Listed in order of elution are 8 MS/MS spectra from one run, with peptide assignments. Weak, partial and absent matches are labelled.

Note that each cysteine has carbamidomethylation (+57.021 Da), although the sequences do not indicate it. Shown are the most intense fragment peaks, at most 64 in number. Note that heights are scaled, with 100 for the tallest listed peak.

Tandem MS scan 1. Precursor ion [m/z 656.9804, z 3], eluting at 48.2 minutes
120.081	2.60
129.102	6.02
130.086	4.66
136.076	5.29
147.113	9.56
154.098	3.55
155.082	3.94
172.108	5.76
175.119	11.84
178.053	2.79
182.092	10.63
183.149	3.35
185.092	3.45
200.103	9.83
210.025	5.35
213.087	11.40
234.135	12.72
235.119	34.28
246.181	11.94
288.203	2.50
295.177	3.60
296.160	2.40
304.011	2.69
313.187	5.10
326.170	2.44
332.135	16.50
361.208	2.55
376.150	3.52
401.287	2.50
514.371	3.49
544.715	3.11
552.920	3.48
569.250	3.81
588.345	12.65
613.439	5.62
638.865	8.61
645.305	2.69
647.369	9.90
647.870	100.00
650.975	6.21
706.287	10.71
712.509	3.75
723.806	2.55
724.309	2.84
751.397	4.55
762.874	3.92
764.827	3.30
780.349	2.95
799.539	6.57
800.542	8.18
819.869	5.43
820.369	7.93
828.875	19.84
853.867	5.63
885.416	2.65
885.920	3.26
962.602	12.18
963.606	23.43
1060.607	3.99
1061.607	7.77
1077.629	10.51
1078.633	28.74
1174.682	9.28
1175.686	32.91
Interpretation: QAIPLDENEGIYVQDVK, carrying a calcium ion in place of two protons (+37.947 Da) at an undetermined site [90%]
Protein match: Major vault protein (MVP, Q14764); Observed mass: 1967.919 Da
Annotation:
120.081	2.60 [?]
129.102	6.02 [y1-H2O]
130.086	4.66 [y1-NH3]
136.076	5.29 [imm Y]
147.113	9.56 [y1]
154.098	3.55 [?]
155.082	3.94 [?]
172.108	5.76 [a2]
175.119	11.84 [?]
178.053	2.79 [?]
182.092	10.63 [b2-H2O]
183.149	3.35 [?]
185.092	3.45 [?]
200.103	9.83 [b2]
210.025	5.35 [?]
213.087	11.40 [?]
234.135	12.72 [?]
235.119	34.28 [?]
246.181	11.94 [y2]
288.203	2.50 [?]
295.177	3.60 [b3-H2O]
296.160	2.40 [b3-NH3]
304.011	2.69 [?]
313.187	5.10 [b3]
326.170	2.44 [PLD internal]
332.135	16.50 [?]
361.208	2.55 [y3]
376.150	3.52 [?]
401.287	2.50 [?]
514.371	3.49 [?]
544.715	3.11 [?]
552.920	3.48 [y14³⁺]
569.250	3.81 [?]
588.345	12.65 [?]
613.439	5.62 [?]
638.865	8.61 [?]
645.305	2.69 [?]
647.369	9.90 [?]
647.870	100.00 [?]
650.975	6.21 [precursor-H2O³⁺]
706.287	10.71 [?]
712.509	3.75 [?]
723.806	2.55 [y12²⁺]
724.309	2.84 [y12²⁺ 13C]
751.397	4.55 [y6]
762.874	3.92 [?]
764.827	3.30 [?]
780.349	2.95 [y13²⁺]
799.539	6.57 [?]
800.542	8.18 [?]
819.869	5.43 [y14-H2O²⁺]
820.369	7.93 [y14-NH3²⁺]
828.875	19.84 [y14²⁺]
853.867	5.63 [?]
885.416	2.65 [y15²⁺]
885.920	3.26 [y15²⁺ 13C]
962.602	12.18 [?]
963.606	23.43 [?]
1060.607	3.99 [?]
1061.607	7.77 [?]
1077.629	10.51 [?]
1078.633	28.74 [?]
1174.682	9.28 [?]
1175.686	32.91 [?]

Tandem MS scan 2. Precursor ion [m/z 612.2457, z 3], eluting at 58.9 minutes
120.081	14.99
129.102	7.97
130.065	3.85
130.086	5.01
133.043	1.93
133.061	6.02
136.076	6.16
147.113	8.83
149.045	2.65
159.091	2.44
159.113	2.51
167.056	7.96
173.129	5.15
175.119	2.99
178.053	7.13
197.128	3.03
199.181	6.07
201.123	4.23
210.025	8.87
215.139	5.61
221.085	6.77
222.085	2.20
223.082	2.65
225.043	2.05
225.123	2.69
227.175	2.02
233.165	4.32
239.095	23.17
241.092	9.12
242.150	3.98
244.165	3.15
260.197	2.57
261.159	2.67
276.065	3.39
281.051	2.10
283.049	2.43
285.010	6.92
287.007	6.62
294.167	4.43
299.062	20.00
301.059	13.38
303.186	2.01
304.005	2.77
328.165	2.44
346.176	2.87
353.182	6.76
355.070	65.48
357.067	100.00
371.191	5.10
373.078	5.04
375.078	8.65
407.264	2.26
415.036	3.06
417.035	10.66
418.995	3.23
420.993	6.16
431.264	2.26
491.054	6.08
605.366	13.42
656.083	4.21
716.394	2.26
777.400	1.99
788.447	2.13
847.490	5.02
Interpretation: DCEECIQLEPTFIK, carrying an iron(III) ion in place of three protons (+52.911 Da) at an undetermined site [40%]
Observed mass: 1833.715 Da
Annotation:
120.081	14.99 [imm F]
129.102	7.97 [y1-H2O]
130.065	3.85 [?]
130.086	5.01 [y1-NH3]
133.043	1.93 [imm C(cam)]
133.061	6.02 [?]
136.076	6.16 [?]
147.113	8.83 [y1]
149.045	2.65 [?]
159.091	2.44 [?]
159.113	2.51 [?]
167.056	7.96 [?]
173.129	5.15 [?]
175.119	2.99 [?]
178.053	7.13 [?]
197.128	3.03 [?]
199.181	6.07 [?]
201.123	4.23 [?]
210.025	8.87 [?]
215.139	5.61 [?]
221.085	6.77 [?]
222.085	2.20 [?]
223.082	2.65 [?]
225.043	2.05 [?]
225.123	2.69 [?]
227.175	2.02 [?]
233.165	4.32 [?]
239.095	23.17 [?]
241.092	9.12 [?]
242.150	3.98 [?]
244.165	3.15 [?]
260.197	2.57 [y2]
261.159	2.67 [?]
276.065	3.39 [b2]
281.051	2.10 [?]
283.049	2.43 [?]
285.010	6.92 [?]
287.007	6.62 [?]
294.167	4.43 [?]
299.062	20.00 [?]
301.059	13.38 [?]
303.186	2.01 [y5²⁺]
304.005	2.77 [?]
328.165	2.44 [?]
346.176	2.87 [?]
353.182	6.76 [?]
355.070	65.48 [?]
357.067	100.00 [?]
371.191	5.10 [?]
373.078	5.04 [?]
375.078	8.65 [?]
407.264	2.26 [y3]
415.036	3.06 [?]
417.035	10.66 [?]
418.995	3.23 [?]
420.993	6.16 [?]
431.264	2.26 [?]
491.054	6.08 [?]
605.366	13.42 [y5]
656.083	4.21 [?]
716.394	2.26 [y6-H2O]
777.400	1.99 [?]
788.447	2.13 [?]
847.490	5.02 [y7]

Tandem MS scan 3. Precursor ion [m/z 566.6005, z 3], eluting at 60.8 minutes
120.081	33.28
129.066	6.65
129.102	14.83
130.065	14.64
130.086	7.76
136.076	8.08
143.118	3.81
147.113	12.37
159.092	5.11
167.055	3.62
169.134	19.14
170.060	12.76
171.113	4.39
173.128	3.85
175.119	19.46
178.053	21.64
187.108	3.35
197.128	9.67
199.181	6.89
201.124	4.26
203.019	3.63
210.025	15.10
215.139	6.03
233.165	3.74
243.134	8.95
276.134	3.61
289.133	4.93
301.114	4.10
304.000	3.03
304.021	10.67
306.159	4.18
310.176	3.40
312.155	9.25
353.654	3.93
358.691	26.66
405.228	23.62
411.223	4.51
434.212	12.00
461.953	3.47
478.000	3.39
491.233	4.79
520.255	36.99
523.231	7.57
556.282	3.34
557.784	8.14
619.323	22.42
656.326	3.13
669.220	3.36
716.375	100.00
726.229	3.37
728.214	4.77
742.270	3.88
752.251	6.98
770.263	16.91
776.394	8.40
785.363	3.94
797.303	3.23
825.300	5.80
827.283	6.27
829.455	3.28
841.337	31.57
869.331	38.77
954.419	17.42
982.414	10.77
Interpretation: GAEEMETVIPVDVMR with a sodium ion in place of a proton (+21.982 Da) (unlocalised) [90%]
Protein match: Parkinson disease protein 7 (PARK7, Q99497); Observed mass: 1696.780 Da
Annotation:
120.081	33.28 [?]
129.066	6.65 [b2]
129.102	14.83 [?]
130.065	14.64 [?]
130.086	7.76 [?]
136.076	8.08 [?]
143.118	3.81 [?]
147.113	12.37 [?]
159.092	5.11 [?]
167.055	3.62 [?]
169.134	19.14 [PV-CO internal]
170.060	12.76 [?]
171.113	4.39 [?]
173.128	3.85 [TV-CO internal]
175.119	19.46 [y1]
178.053	21.64 [?]
187.108	3.35 [?]
197.128	9.67 [PV internal]
199.181	6.89 [?]
201.124	4.26 [TV internal]
203.019	3.63 [?]
210.025	15.10 [?]
215.139	6.03 [?]
233.165	3.74 [?]
243.134	8.95 [?]
276.134	3.61 [?]
289.133	4.93 [y2-NH3]
301.114	4.10 [?]
304.000	3.03 [?]
304.021	10.67 [?]
306.159	4.18 [y2]
310.176	3.40 [?]
312.155	9.25 [PVD internal]
353.654	3.93 [?]
358.691	26.66 [y6²⁺]
405.228	23.62 [y3]
411.223	4.51 [PVDV internal]
434.212	12.00 [?]
461.953	3.47 [?]
478.000	3.39 [?]
491.233	4.79 [?]
520.255	36.99 [y4]
523.231	7.57 [?]
556.282	3.34 [?]
557.784	8.14 [?]
619.323	22.42 [y5]
656.326	3.13 [y11²⁺]
669.220	3.36 [b6]
716.375	100.00 [y6]
726.229	3.37 [?]
728.214	4.77 [?]
742.270	3.88 [a7]
752.251	6.98 [b7-H2O]
770.263	16.91 [b7]
776.394	8.40 [?]
785.363	3.94 [y13²⁺]
797.303	3.23 [?]
825.300	5.80 [?]
827.283	6.27 [?]
829.455	3.28 [y7]
841.337	31.57 [a8]
869.331	38.77 [b8]
954.419	17.42 [a9]
982.414	10.77 [b9]

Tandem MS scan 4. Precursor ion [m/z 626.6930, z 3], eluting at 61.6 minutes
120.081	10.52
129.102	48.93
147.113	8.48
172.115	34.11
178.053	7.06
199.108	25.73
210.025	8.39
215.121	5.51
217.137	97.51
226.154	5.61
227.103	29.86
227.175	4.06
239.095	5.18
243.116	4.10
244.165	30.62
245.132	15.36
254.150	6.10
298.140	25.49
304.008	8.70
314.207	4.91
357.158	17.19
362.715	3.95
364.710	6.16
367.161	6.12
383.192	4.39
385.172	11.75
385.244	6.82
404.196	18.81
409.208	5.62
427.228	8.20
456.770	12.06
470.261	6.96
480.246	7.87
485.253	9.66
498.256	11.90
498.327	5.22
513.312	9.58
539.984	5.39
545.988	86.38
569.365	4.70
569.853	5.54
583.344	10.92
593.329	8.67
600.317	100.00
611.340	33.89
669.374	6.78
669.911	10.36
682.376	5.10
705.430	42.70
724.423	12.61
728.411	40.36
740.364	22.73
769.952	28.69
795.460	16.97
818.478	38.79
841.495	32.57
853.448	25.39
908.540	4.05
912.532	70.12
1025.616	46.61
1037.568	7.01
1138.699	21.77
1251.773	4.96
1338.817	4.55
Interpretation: unidentified
Observed mass: 1877.057 Da

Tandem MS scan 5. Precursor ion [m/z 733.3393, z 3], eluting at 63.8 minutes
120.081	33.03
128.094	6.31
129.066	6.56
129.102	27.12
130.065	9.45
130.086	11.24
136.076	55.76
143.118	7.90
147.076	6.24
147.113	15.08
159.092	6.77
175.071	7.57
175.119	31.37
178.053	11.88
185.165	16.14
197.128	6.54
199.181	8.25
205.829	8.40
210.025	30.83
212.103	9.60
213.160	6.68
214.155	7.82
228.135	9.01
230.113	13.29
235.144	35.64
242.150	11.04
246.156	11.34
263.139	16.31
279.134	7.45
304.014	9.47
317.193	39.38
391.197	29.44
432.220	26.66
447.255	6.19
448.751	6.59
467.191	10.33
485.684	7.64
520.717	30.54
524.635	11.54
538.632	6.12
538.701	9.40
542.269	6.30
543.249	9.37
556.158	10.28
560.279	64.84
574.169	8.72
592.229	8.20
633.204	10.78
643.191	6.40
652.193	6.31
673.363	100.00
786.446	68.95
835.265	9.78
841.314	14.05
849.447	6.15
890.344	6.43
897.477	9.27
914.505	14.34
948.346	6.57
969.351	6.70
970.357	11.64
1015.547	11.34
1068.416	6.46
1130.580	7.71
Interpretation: YVQLPADEVDTQLLQDAAR with an iron(III) ion in place of three protons (+52.911 Da) (unlocalised) [90%]
Protein match: U6 snRNA-associated Sm-like protein LSm2 (LSM2, Q9Y333); Observed mass: 2196.996 Da
Annotation:
120.081	33.03 [?]
128.094	6.31 [?]
129.066	6.56 [?]
129.102	27.12 [?]
130.065	9.45 [?]
130.086	11.24 [?]
136.076	55.76 [imm Y]
143.118	7.90 [?]
147.076	6.24 [?]
147.113	15.08 [?]
159.092	6.77 [?]
175.071	7.57 [?]
175.119	31.37 [y1]
178.053	11.88 [?]
185.165	16.14 [?]
197.128	6.54 [?]
199.181	8.25 [?]
205.829	8.40 [?]
210.025	30.83 [?]
212.103	9.60 [TQ-H2O internal]
213.160	6.68 [?]
214.155	7.82 [QL-CO internal]
228.135	9.01 [VQ internal]
230.113	13.29 [TQ internal]
235.144	35.64 [a2]
242.150	11.04 [QL internal]
246.156	11.34 [y2]
263.139	16.31 [b2]
279.134	7.45 [?]
304.014	9.47 [?]
317.193	39.38 [y3]
391.197	29.44 [b3]
432.220	26.66 [y4]
447.255	6.19 [?]
448.751	6.59 [y8-H2O²⁺]
467.191	10.33 [?]
485.684	7.64 [?]
520.717	30.54 [?]
524.635	11.54 [?]
538.632	6.12 [?]
538.701	9.40 [?]
542.269	6.30 [y5-H2O]
543.249	9.37 [y5-NH3]
556.158	10.28 [?]
560.279	64.84 [y5]
574.169	8.72 [?]
592.229	8.20 [?]
633.204	10.78 [?]
643.191	6.40 [?]
652.193	6.31 [?]
673.363	100.00 [y6]
786.446	68.95 [y7]
835.265	9.78 [?]
841.314	14.05 [?]
849.447	6.15 [?]
890.344	6.43 [?]
897.477	9.27 [y8-NH3]
914.505	14.34 [y8]
948.346	6.57 [?]
969.351	6.70 [b8]
970.357	11.64 [?]
1015.547	11.34 [y9]
1068.416	6.46 [b9]
1130.580	7.71 [y10]

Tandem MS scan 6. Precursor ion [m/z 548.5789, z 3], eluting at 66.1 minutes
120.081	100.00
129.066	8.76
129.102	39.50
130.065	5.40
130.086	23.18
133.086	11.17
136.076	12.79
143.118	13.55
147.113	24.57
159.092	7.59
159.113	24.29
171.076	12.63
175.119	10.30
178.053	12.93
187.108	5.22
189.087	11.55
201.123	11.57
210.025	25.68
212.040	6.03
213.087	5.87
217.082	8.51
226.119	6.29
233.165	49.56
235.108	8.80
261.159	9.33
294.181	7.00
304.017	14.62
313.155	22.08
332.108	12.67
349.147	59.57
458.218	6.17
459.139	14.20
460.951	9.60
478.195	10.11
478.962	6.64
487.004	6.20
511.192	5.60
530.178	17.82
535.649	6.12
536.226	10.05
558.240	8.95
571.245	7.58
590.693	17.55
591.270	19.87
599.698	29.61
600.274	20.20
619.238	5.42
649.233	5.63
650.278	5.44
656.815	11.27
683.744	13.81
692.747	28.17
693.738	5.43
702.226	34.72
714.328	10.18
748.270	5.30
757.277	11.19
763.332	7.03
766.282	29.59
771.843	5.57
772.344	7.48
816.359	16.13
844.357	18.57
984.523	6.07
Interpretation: TDDIPVWDQEFLK, carrying a calcium ion in place of two protons (+37.947 Da) at an undetermined site [40%]
Observed mass: 1642.715 Da
Annotation:
120.081	100.00 [imm F]
129.066	8.76 [?]
129.102	39.50 [y1-H2O]
130.065	5.40 [?]
130.086	23.18 [y1-NH3]
133.086	11.17 [?]
136.076	12.79 [?]
143.118	13.55 [?]
147.113	24.57 [y1]
159.092	7.59 [imm W]
159.113	24.29 [?]
171.076	12.63 [?]
175.119	10.30 [?]
178.053	12.93 [?]
187.108	5.22 [?]
189.087	11.55 [a2]
201.123	11.57 [?]
210.025	25.68 [?]
212.040	6.03 [?]
213.087	5.87 [?]
217.082	8.51 [b2]
226.119	6.29 [?]
233.165	49.56 [?]
235.108	8.80 [?]
261.159	9.33 [?]
294.181	7.00 [?]
304.017	14.62 [?]
313.155	22.08 [?]
332.108	12.67 [b3]
349.147	59.57 [?]
458.218	6.17 [?]
459.139	14.20 [?]
460.951	9.60 [?]
478.195	10.11 [?]
478.962	6.64 [?]
487.004	6.20 [?]
511.192	5.60 [?]
530.178	17.82 [?]
535.649	6.12 [?]
536.226	10.05 [?]
558.240	8.95 [?]
571.245	7.58 [?]
590.693	17.55 [?]
591.270	19.87 [y9-H2O²⁺]
599.698	29.61 [?]
600.274	20.20 [y9²⁺]
619.238	5.42 [?]
649.233	5.63 [?]
650.278	5.44 [?]
656.815	11.27 [y10²⁺]
683.744	13.81 [?]
692.747	28.17 [?]
693.738	5.43 [?]
702.226	34.72 [?]
714.328	10.18 [y11²⁺]
748.270	5.30 [?]
757.277	11.19 [?]
763.332	7.03 [y12-NH3²⁺]
766.282	29.59 [?]
771.843	5.57 [y12²⁺]
772.344	7.48 [y12²⁺ 13C]
816.359	16.13 [?]
844.357	18.57 [?]
984.523	6.07 [?]

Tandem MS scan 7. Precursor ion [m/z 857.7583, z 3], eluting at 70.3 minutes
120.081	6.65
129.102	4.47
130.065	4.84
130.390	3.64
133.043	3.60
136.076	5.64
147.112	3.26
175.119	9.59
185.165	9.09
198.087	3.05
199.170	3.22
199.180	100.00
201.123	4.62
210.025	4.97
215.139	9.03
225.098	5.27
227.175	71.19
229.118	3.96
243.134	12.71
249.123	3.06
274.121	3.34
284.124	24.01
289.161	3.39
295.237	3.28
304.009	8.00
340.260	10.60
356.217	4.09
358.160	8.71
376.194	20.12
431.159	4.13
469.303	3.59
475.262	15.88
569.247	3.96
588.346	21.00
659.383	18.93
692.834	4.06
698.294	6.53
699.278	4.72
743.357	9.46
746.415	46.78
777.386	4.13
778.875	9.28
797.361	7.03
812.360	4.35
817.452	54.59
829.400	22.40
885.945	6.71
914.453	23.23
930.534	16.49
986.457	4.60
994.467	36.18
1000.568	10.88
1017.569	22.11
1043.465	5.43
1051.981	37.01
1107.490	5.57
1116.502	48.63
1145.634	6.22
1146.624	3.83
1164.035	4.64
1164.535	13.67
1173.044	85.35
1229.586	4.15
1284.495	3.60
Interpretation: unassigned
Observed mass: 2570.253 Da

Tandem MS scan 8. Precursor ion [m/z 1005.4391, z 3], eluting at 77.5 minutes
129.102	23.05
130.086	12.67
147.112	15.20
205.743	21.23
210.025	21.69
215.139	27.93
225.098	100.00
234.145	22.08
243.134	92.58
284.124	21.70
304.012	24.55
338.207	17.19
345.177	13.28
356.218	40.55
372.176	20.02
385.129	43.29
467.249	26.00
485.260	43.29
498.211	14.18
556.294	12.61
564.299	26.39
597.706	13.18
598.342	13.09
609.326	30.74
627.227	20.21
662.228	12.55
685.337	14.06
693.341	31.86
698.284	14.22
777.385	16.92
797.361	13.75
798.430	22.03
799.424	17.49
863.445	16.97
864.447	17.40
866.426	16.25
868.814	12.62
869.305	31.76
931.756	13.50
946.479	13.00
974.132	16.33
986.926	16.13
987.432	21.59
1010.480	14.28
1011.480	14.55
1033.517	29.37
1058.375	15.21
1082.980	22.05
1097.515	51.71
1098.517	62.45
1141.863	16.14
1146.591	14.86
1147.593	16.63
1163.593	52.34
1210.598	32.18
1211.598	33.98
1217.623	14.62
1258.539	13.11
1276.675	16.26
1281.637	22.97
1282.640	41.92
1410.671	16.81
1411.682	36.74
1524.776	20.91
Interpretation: SHCIAEVENDEM(ox)PADLPSLAADFVESK plus an aluminium ion in place of three protons (+23.958 Da), site not determined [40%]
Observed mass: 3013.295 Da
Annotation:
129.102	23.05 [y1-H2O]
130.086	12.67 [y1-NH3]
147.112	15.20 [y1]
205.743	21.23 [?]
210.025	21.69 [?]
215.139	27.93 [?]
225.098	100.00 [b2]
234.145	22.08 [y2]
243.134	92.58 [?]
284.124	21.70 [PAD internal]
304.012	24.55 [?]
338.207	17.19 [?]
345.177	13.28 [y3-H2O]
356.218	40.55 [?]
372.176	20.02 [?]
385.129	43.29 [b3]
467.249	26.00 [?]
485.260	43.29 [?]
498.211	14.18 [b4]
556.294	12.61 [?]
564.299	26.39 [?]
597.706	13.18 [?]
598.342	13.09 [?]
609.326	30.74 [y5]
627.227	20.21 [?]
662.228	12.55 [?]
685.337	14.06 [?]
693.341	31.86 [?]
698.284	14.22 [?]
777.385	16.92 [?]
797.361	13.75 [b7]
798.430	22.03 [?]
799.424	17.49 [?]
863.445	16.97 [?]
864.447	17.40 [?]
866.426	16.25 [y8]
868.814	12.62 [?]
869.305	31.76 [?]
931.756	13.50 [?]
946.479	13.00 [?]
974.132	16.33 [?]
986.926	16.13 [?]
987.432	21.59 [?]
1010.480	14.28 [?]
1011.480	14.55 [?]
1033.517	29.37 [?]
1058.375	15.21 [?]
1082.980	22.05 [?]
1097.515	51.71 [?]
1098.517	62.45 [?]
1141.863	16.14 [?]
1146.591	14.86 [?]
1147.593	16.63 [?]
1163.593	52.34 [y11]
1210.598	32.18 [?]
1211.598	33.98 [?]
1217.623	14.62 [?]
1258.539	13.11 [?]
1276.675	16.26 [y12]
1281.637	22.97 [?]
1282.640	41.92 [?]
1410.671	16.81 [?]
1411.682	36.74 [?]
1524.776	20.91 [?]

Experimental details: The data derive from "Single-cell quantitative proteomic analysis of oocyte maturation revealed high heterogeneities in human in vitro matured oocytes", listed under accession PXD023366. This sample is of Homo sapiens origin. Sample details: material: oocyte (single cell); time: metaphase II; treatment: in vitro maturation. Enzyme used for proteolysis: trypsin. Spectra were acquired by HCD fragmentation; the instrument was Q Exactive HF.